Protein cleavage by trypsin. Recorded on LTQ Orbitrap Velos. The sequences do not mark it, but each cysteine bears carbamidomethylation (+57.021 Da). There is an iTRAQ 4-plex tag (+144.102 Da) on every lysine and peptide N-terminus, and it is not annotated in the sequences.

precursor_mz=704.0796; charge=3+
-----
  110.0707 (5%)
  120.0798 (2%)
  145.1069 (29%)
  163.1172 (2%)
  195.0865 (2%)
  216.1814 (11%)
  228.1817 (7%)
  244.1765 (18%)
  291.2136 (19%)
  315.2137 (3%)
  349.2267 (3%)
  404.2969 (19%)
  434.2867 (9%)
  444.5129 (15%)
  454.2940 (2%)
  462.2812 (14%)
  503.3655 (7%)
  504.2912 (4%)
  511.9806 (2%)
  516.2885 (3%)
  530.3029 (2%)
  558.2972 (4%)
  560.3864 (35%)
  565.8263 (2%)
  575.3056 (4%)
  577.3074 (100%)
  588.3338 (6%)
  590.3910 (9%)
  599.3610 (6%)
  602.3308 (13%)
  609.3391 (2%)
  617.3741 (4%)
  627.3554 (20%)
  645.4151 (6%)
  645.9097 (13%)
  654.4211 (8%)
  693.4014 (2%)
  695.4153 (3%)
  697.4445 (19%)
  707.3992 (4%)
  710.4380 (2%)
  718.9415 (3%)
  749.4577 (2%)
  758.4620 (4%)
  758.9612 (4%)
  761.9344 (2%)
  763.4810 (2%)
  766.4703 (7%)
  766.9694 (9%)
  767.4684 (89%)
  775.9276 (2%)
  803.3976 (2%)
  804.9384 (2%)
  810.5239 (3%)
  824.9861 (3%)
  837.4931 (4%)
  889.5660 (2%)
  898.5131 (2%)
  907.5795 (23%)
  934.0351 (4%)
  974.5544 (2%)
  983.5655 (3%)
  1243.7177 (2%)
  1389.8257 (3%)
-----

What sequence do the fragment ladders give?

The precursor has m/z 704.0796 and charge 3+, which gives a neutral mass of 2109.217 Da.

y ions, from the C-terminus, starting at water plus a proton (19.018):
y1 291.2136: +272.1958 = K(+144.10)
y2 404.2969: +113.0833 = L/I
y3 503.3655: +99.0686 = V
y4 560.3864: +57.0209 = G
y5 697.4445: +137.0581 = H
y6 810.5239: +113.0794 = L/I
y7 907.5795: +97.0556 = P
Interval from the last y ion to the full peptide (MH+): 1202.64 = an open gap

b ions read from the N-terminal end; the starting point is a proton (1.007):
b1 244.1765: +243.1692 = V with the terminal +144.10
b2 315.2137: +71.0372 = A
b3 462.2812: +147.0675 = F
b4 577.3074: +115.0262 = D
b6 803.3976: +226.0902 = a gap, perhaps E + P

The complement of y 907.5795 lies 400.25 from b 803.3976: a gap, perhaps K(+144.10) + Q

Result: VAFD[226.0902][400.25]PLHGVLK, incomplete where a mass is shown. I and L are not distinguished.

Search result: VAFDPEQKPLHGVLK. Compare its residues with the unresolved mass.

PE weighs 226.095, for the gap of 226.0902.
QK[iTRAQ4plex] weighs 400.256, for the gap of 400.25.
Whole peptide: calculated 2109.231 Da, measured 2109.217.

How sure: 99%
Peak annotations:
291.21 → y1
404.30 → y2
503.37 → y3
560.39 → y4
697.44 → y5
349.23 → y5^2
810.52 → y6
907.58 → y7
454.29 → y7^2
590.39 → y8^2
654.42 → y9^2
718.94 → y10^2
767.47 → y11^2
824.99 → y12^2
898.51 → y13^2
934.04 → y14^2
244.18 → b1
315.21 → b2
462.28 → b3
577.31 → b4
803.40 → b6
602.33 → b8^2
707.40 → b10^2
775.93 → b11^2
645.91 → y9-NH3^2
758.46 → y11-H2O^2
758.96 → y11-NH3^2
216.18 → a1
434.29 → a3
195.09 → HG internal
504.29 → PLHGV internal
530.30 → EQK internal
617.37 → PLHGVL internal
627.36 → PEQK internal
837.49 → PEQKPL internal
110.07 → H immonium
120.08 → F immonium
145.11 → tag ion